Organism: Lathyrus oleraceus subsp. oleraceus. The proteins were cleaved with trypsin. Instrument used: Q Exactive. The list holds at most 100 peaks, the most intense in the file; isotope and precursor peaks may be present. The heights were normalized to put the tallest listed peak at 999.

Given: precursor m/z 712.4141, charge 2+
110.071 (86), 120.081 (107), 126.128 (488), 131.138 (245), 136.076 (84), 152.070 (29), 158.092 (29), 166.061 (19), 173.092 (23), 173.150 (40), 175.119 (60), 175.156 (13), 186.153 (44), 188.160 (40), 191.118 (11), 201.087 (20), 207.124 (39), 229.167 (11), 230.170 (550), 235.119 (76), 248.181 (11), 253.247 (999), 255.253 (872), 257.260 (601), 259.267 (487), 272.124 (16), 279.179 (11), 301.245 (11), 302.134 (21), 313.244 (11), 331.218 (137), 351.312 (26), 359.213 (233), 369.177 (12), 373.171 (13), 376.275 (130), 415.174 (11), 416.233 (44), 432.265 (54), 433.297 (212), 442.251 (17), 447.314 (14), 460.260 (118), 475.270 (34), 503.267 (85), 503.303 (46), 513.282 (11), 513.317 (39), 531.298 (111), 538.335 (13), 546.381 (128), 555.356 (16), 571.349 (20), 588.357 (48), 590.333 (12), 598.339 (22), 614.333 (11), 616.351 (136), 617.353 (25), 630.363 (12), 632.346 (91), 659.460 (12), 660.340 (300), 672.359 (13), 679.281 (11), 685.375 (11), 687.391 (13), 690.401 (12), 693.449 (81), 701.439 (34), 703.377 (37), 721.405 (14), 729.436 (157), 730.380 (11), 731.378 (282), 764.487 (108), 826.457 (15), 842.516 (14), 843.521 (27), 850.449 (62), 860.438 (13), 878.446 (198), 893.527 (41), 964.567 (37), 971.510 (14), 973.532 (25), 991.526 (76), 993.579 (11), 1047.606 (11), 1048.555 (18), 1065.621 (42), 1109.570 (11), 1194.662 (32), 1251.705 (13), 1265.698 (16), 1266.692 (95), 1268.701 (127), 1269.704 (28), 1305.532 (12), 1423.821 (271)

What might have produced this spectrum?
(+229.16)-ETAEAFLGK(+229.16)
Probability: 99%
Lower-ranked matches: -

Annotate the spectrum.
  120.08 immonium F
  126.13 reporter ion
  131.14 reporter ion
  230.17 whole tag
  272.12 AEA internal
  302.13 TAE internal
  331.22 a1
  359.21 b1
  373.17 TAEA internal
  376.28 y1
  432.27 a2
  433.30 y2
  442.25 b2-18
  460.26 b2
  503.30 a3
  513.28 b3-18
  531.30 b3
  546.38 y3
  632.35 a4
  660.34 b4
  693.45 y4
  703.38 a5
  731.38 b5
  764.49 y5
  850.45 a6
  860.44 b6-18
  878.45 b6
  893.53 y6
  964.57 y7
  991.53 b7
  1047.61 y8-18
  1048.56 b8
  1065.62 y8
  1423.82 precursor

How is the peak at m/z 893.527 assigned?
m/z 893.527, ion y6, the last 6 residues (EAFLGK), charge 1+.

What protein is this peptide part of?
Luminal-binding protein 4 (KIW84_070677, A0A9D4ZUW7, Pisum sativum), residues 221 to 229 (shared; other genes: 1).